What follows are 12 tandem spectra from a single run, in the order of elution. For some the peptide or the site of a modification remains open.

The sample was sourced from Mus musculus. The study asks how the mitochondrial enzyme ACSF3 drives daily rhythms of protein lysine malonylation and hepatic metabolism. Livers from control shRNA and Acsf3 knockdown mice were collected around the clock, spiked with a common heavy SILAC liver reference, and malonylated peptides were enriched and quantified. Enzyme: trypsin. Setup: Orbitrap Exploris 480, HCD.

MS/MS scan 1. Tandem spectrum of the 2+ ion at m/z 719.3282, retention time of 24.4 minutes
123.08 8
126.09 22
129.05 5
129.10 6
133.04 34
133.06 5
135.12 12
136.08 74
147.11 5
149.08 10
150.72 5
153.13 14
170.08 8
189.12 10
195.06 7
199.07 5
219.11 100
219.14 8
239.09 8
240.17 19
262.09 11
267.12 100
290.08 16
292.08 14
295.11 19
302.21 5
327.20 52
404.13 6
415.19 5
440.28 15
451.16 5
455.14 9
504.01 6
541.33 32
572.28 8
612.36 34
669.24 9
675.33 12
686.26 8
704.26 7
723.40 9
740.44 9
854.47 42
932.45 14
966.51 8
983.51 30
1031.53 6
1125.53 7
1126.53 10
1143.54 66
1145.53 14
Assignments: {"imm C(cam)": 133.04, "y_1-18": 135.12, "imm Y": 136.08, "y_1": 153.13, "y_2": 240.17, "internal C(+57.02)E-28": 262.09, "a_2": 267.12, "internal C(+57.02)E": 290.08, "internal MC(+57.02)": 292.08, "b_2": 295.11, "y_3": 327.20, "internal C(+57.02)EN": 404.13, "y_4": 440.28, "b_3": 455.14, "y_5": 541.33, "y_10^2": 572.28, "y_6": 612.36, "y_7-17": 723.40, "y_8": 854.47, "y_9": 983.51, "y_10-18": 1125.53, "y_10-18 isotope": 1126.53, "y_10": 1143.54}
Peptide: YMC(+57.02)ENQATISSK(+6.02)
How sure: 0.99
Alternatives: none
PTMs: carbamidomethylation on C3 and a heavy SILAC label on K12
Formula: C52[13C]6H94N16O22S2
Explained intensity: 66%
Protein's organism: Mus musculus
Precursor neutral mass: 1436.642 Da
Order not fixed by the main ion series: Y1-M2, N5-Q6

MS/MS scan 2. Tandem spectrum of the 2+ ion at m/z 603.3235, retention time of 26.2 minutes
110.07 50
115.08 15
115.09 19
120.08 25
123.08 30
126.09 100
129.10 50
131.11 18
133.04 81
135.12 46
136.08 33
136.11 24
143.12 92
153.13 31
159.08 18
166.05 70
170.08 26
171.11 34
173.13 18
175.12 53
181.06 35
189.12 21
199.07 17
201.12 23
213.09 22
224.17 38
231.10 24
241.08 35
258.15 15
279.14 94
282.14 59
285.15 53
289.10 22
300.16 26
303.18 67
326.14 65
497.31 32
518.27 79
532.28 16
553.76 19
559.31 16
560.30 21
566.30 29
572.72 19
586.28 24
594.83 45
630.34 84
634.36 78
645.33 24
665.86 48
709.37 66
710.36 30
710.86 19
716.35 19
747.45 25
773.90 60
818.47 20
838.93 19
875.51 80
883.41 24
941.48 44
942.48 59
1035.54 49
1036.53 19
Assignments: {"imm H": 110.07, "imm C(cam)": 133.04, "y_1-18": 135.12, "y_1-17": 136.11, "a_2": 143.12, "y_1": 153.13, "b_2": 171.11, "y_2": 224.17, "internal SVA": 258.15, "internal C(+57.02)GA": 289.10, "y_5": 497.31, "y_10^2": 518.27, "y_11-17^2": 566.30, "y_6": 634.36, "y_7": 747.45, "y_8": 818.47, "y_9": 875.51, "b_9": 883.41, "y_10": 1035.54}
Peptide: GLC(+57.02)GAIHSSVAK(+6.02)
How sure: 0.99
Alternatives: none
PTMs: carbamidomethylation on C3 and a heavy SILAC label on K12
Formula: C44[13C]6H86N16O16S
Explained intensity: 34%
Protein's organism: Mus musculus
Precursor neutral mass: 1204.632 Da
Order not fixed by the main ion series: G1-L2

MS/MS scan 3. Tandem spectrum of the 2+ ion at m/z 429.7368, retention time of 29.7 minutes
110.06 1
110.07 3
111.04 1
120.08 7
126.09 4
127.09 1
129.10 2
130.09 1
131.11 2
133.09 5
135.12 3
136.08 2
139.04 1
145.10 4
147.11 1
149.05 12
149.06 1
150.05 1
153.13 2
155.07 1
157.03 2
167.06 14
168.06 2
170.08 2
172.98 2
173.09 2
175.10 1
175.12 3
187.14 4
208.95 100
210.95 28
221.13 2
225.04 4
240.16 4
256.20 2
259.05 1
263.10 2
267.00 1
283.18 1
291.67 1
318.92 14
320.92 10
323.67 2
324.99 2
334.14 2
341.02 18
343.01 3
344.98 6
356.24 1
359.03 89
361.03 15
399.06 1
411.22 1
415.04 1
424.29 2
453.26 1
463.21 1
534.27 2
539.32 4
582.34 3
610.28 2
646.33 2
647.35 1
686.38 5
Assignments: {"imm F": 120.08, "y_1-18": 135.12, "a_2": 145.10, "y_1": 153.13, "b_2": 173.09, "y_2": 240.16, "y_4": 424.29, "y_5": 539.32, "y_6": 686.38}
Peptide: ATFDAISK(+6.02)
How sure: 0.75
Alternatives: none
Precursor neutral mass: 857.459 Da

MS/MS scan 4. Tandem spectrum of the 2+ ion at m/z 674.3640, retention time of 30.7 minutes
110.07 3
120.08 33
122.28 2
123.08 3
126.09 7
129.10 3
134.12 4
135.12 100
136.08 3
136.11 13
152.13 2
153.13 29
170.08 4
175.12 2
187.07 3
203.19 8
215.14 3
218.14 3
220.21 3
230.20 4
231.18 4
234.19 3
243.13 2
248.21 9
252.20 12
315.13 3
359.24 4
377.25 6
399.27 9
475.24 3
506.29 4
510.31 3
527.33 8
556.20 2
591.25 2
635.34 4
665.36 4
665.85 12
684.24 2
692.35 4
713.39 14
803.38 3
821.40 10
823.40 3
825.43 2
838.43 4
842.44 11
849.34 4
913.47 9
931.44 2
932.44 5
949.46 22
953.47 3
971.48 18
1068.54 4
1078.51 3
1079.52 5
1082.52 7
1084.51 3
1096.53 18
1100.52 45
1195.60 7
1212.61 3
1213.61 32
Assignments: {"imm F": 120.08, "y_1-18": 135.12, "y_1-17": 136.11, "y_1": 153.13, "internal EG": 187.07, "internal LE-28": 215.14, "a_2": 220.21, "b_2-18": 230.20, "b_2-17": 231.18, "y_2-18": 234.19, "internal LE": 243.13, "b_2": 248.21, "y_2": 252.20, "internal GEQ": 315.13, "b_3-18": 359.24, "b_3": 377.25, "y_3": 399.27, "b_8^2": 475.24, "b_4": 506.29, "y_4-17": 510.31, "y_4": 527.33, "b_5": 635.34, "p-18^2": 665.36, "p-17^2": 665.85, "b_6": 692.35, "y_6": 713.39, "b_7-18": 803.38, "b_7": 821.40, "y_7": 842.44, "b_8-18": 931.44, "b_8-17": 932.44, "b_8": 949.46, "y_8-18": 953.47, "y_8": 971.48, "a_9": 1068.54, "b_9-18": 1078.51, "y_9-18": 1082.52, "b_9": 1096.53, "y_9": 1100.52, "b_10": 1195.60, "y_10": 1213.61}
Peptide: K(+6.02)LEEEGEQFVK(+6.02)
How sure: 0.99
Alternatives: none
PTMs: a heavy SILAC label on K1 and a heavy SILAC label on K11
Formula: C47[13C]12H94N14O21
Explained intensity: 85%
Protein's organism: Mus musculus
Precursor neutral mass: 1346.713 Da
Order not fixed by the main ion series: none

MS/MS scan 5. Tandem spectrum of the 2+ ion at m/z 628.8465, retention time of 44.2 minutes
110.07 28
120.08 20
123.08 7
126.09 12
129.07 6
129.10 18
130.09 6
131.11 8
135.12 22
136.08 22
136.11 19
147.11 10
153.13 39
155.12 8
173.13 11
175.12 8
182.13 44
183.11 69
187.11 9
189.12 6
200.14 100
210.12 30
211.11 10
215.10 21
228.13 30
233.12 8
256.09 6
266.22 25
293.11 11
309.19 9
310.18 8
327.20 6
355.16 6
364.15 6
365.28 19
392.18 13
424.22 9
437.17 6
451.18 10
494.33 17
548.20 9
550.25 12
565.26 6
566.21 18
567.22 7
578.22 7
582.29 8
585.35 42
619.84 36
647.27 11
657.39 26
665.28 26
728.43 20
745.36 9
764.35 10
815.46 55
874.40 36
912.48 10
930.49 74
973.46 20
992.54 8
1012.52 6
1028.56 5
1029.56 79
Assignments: {"y_1-18": 135.12, "imm Y": 136.08, "y_1-17": 136.11, "y_1": 153.13, "internal VD-28": 187.11, "a_2": 200.14, "b_2-18": 210.12, "b_2-17": 211.11, "internal VD": 215.10, "b_2": 228.13, "y_2": 266.22, "internal YE": 293.11, "b_3-18": 309.19, "b_3-17": 310.18, "b_3": 327.20, "internal AYE": 364.15, "y_3": 365.28, "internal YEV": 392.18, "b_4-18": 424.22, "internal DSAY": 437.17, "internal SAYE": 451.18, "y_4": 494.33, "b_6-18": 582.29, "p-18^2": 619.84, "y_5": 657.39, "y_6": 728.43, "b_7-18": 745.36, "y_7": 815.46, "b_8-18": 874.40, "y_8-18": 912.48, "y_8": 930.49, "b_9-18": 973.46, "y_9-17": 1012.52, "y_9": 1029.56}
Peptide: QVVDSAYEVIK(+6.02)
How sure: 0.99
Alternatives: none
PTMs: a heavy SILAC label on K11
Formula: C50[13C]6H91N13O19
Explained intensity: 65%
Protein's organism: Mus musculus
Precursor neutral mass: 1255.678 Da
Order not fixed by the main ion series: Q1-V2

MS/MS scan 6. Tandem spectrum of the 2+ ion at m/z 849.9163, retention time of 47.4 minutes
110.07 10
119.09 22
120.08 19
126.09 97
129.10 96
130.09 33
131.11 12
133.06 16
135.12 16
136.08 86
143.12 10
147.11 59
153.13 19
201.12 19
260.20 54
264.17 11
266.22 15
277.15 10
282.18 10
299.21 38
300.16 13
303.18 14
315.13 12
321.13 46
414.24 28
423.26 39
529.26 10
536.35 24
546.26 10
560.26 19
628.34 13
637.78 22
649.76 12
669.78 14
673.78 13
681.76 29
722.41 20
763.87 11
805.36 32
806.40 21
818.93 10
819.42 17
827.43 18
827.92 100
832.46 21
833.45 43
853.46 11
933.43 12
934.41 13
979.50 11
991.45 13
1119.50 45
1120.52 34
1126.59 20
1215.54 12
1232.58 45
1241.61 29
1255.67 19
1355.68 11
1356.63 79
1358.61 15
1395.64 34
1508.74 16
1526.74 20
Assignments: {"imm F": 120.08, "y_1-18": 129.10, "y_1-17": 130.09, "imm Y": 136.08, "y_1": 147.11, "y_2": 260.20, "internal GEL": 300.16, "internal EQG": 315.13, "y_3": 423.26, "y_4": 536.35, "y_6": 722.41, "y_7-18": 832.46, "y_7-17": 833.45, "y_9": 1126.59, "y_10": 1241.61, "y_11": 1356.63}
Peptide: KK(+86.00)N(+0.98)DFEQGELYLK
How sure: 0.40
Alternatives: none
Precursor neutral mass: 1697.818 Da

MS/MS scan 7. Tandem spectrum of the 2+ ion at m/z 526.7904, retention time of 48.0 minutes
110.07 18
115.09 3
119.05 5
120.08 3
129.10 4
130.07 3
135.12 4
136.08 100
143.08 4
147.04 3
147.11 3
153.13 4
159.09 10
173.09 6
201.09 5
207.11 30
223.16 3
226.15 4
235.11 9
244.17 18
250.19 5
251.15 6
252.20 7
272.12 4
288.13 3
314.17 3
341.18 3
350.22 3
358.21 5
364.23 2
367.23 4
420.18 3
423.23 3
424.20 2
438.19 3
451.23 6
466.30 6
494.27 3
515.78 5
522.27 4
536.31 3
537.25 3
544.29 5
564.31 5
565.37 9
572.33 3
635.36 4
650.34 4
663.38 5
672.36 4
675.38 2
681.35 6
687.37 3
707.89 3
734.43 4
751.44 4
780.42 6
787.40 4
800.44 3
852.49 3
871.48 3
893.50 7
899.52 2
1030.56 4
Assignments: {"y_1-18": 135.12, "y_1": 153.13, "imm W": 159.09, "a_2": 173.09, "b_2": 201.09, "y_2": 252.20, "y_3": 367.23, "y_4": 466.30, "y_5": 565.37, "y_6-17": 734.43, "y_6": 751.44, "y_7": 852.49}
Peptide: EATWVVDVK(+6.02)
How sure: 0.90
Alternatives: none
PTMs: a heavy SILAC label on K9
Formula: C42[13C]6H75N11O15
Explained intensity: 16%
Protein's organism: Mus musculus
Precursor neutral mass: 1051.566 Da
Order not fixed by the main ion series: E1-A2

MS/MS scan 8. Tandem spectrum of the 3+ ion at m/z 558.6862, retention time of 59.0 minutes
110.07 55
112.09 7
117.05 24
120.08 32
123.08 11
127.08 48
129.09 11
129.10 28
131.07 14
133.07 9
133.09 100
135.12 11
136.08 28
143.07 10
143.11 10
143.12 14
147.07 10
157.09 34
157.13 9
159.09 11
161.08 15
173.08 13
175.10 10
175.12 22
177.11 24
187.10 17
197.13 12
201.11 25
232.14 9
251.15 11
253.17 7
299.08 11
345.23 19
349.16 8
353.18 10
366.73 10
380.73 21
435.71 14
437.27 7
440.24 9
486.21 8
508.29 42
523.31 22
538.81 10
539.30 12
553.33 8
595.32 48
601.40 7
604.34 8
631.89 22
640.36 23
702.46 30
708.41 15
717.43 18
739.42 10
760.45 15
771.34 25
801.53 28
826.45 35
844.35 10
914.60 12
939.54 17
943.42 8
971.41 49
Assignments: {"imm H": 110.07, "imm R-17": 112.09, "a_2": 143.12, "y_1": 175.12, "b_8^2": 380.73, "b_9^2": 437.27, "y_5": 601.40, "y_12^2": 631.89, "y_6": 702.46, "b_8": 760.45, "y_7": 801.53, "y_8": 914.60}
Peptide: GLLKPGGHLVTLVTLR
How sure: 0.90
Alternatives: none
PTMs: none
Formula: C77H136N22O19
Explained intensity: 20%
Protein's organism: Mus musculus
Precursor neutral mass: 1673.037 Da
Order not fixed by the main ion series: G1-K4, P5-H8, L12-L15

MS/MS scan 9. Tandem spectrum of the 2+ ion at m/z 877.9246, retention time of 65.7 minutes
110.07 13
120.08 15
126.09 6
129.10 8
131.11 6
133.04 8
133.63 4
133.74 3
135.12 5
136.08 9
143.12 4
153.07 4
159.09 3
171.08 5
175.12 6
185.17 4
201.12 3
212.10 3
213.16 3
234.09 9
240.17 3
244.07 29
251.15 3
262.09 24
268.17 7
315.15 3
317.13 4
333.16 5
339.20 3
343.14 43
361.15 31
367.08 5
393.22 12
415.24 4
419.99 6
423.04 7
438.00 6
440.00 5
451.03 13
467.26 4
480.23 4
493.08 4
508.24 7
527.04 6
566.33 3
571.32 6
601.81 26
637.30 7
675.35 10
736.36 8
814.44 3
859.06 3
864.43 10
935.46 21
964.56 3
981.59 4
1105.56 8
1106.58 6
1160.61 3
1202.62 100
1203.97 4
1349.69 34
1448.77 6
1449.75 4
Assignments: {"imm F": 120.08, "a_1": 133.04, "y_1": 175.12, "a_2": 234.09, "b_2-18": 244.07, "b_2": 262.09, "a_3": 333.16, "b_3-18": 343.14, "b_3": 361.15, "y_3": 393.22, "y_6": 736.36, "y_7": 864.43, "y_8": 935.46}
Peptide: C(+57.02)TVFPK(+86.00)AQVEDAFR via the M+1 peak
How sure: 0.90
Alternatives: none
PTMs: carbamidomethylation on C1 and malonylation on K6
Formula: C77H116N20O25S
Explained intensity: 35%
Protein's organism: Mus musculus
Precursor neutral mass: 1753.835 Da (M+1 peak)
Order not fixed by the main ion series: C1-T2, F4-K6, V9-D11, A12-F13

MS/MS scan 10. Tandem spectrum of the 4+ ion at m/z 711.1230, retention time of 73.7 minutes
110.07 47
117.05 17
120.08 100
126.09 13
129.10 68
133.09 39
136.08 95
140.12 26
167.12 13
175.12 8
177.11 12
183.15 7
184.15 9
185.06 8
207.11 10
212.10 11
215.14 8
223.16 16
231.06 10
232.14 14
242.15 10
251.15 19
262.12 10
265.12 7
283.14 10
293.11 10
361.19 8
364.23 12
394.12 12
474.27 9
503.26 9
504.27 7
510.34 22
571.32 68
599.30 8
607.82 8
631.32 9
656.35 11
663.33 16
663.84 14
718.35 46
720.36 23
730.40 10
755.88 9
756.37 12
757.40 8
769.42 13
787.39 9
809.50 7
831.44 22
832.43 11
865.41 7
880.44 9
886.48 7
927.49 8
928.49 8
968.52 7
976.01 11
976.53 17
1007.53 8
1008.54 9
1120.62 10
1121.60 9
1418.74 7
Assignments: {"imm H": 110.07, "imm F": 120.08, "y_1-18": 129.10, "imm Y": 136.08, "b_2": 231.06, "b_3": 394.12, "y_5": 503.26, "y_6": 631.32, "y_7": 718.35, "y_8": 831.44, "y_17^2": 927.49, "y_18^2": 976.01, "y_13": 1418.74}
Peptide: N(+0.98)DYVK(+86.00)ALPGHLKPFETLLSQNQGGK
How sure: 0.25
Alternatives: NDYVK(+86.00)ALPGHLKPFETLLSQNQGGK via the M+1 peak (0.10)
The 1 Da shift has two readings: isotope or deamidation.
Precursor neutral mass: 2840.463 Da

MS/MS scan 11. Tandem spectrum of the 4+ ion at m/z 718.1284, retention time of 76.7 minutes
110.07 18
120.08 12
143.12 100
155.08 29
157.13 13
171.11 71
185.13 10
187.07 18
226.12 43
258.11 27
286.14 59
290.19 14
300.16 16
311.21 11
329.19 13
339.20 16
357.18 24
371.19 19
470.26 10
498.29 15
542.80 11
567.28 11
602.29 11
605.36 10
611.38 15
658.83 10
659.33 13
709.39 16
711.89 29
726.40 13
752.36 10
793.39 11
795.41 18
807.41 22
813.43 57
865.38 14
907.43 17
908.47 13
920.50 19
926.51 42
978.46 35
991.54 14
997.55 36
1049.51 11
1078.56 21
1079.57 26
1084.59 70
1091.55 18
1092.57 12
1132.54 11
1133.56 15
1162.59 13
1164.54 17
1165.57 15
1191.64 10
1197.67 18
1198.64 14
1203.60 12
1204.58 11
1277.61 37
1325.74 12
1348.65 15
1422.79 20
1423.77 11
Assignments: {"imm H": 110.07, "a_2": 143.12, "internal PG": 155.08, "internal AL-28": 157.13, "b_2": 171.11, "internal AL": 185.13, "internal AD": 187.07, "internal PGA": 226.12, "internal ADA": 258.11, "b_3": 286.14, "y_2": 290.19, "internal DAL": 300.16, "a_4": 329.19, "internal LPGA": 339.20, "b_4": 357.18, "internal ADAL": 371.19, "b_5": 470.26, "y_4": 498.29, "y_10^2": 542.80, "y_5": 611.38, "y_6-17": 709.39, "y_14^2": 711.89, "y_6": 726.40, "y_7-18": 795.41, "y_7": 813.43, "y_8": 926.51, "y_9": 997.55, "y_10": 1084.59, "y_24-18^2": 1191.64, "y_11": 1197.67, "y_13": 1325.74, "y_14": 1422.79}
Peptide: VADALANAAGHLDDLPGALSALSDLHAHK(+6.02)
How sure: 0.99
Alternatives: none
PTMs: a heavy SILAC label on K29
Formula: C118[13C]6H199N37O41
Explained intensity: 64%
Precursor neutral mass: 2868.484 Da
Order not fixed by the main ion series: V1-A2, A6-L15, G17-A18, H26-A27, H28-K29

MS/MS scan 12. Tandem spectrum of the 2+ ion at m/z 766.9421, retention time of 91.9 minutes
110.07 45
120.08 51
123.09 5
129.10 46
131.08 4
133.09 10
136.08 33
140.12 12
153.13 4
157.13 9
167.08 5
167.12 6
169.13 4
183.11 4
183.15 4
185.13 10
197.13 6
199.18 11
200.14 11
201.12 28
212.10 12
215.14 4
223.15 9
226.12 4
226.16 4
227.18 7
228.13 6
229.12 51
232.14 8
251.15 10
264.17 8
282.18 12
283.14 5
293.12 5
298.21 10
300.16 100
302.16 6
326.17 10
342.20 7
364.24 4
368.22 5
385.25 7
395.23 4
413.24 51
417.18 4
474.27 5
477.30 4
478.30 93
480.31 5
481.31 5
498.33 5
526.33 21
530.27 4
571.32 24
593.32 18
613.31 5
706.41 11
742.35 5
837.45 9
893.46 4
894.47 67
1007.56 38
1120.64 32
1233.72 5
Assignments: {"y_1": 153.13, "internal LA-28": 157.13, "internal PV-28": 169.13, "internal LA": 185.13, "internal PV": 197.13, "internal IL-28": 199.18, "a_2": 201.12, "internal IL": 227.18, "b_2": 229.12, "y_2-18": 264.17, "y_2": 282.18, "internal LAI": 298.21, "b_3": 300.16, "internal LDP": 326.17, "a_4": 385.25, "b_4-18": 395.23, "b_4": 413.24, "internal GMLD": 417.18, "y_4": 478.30, "a_5": 498.33, "b_5": 526.33, "y_5": 593.32, "y_6": 706.41, "y_7": 837.45, "y_8": 894.47, "y_9": 1007.56, "y_10": 1120.64, "y_11": 1233.72}
Peptide: DLAILLGMLDPVEK(+6.02)
How sure: 0.99
Alternatives: none
PTMs: a heavy SILAC label on K14
Formula: C63[13C]6H119N15O21S
Explained intensity: 62%
Protein's organism: Mus musculus
Precursor neutral mass: 1531.870 Da
Order not fixed by the main ion series: D1-L2, P11-V12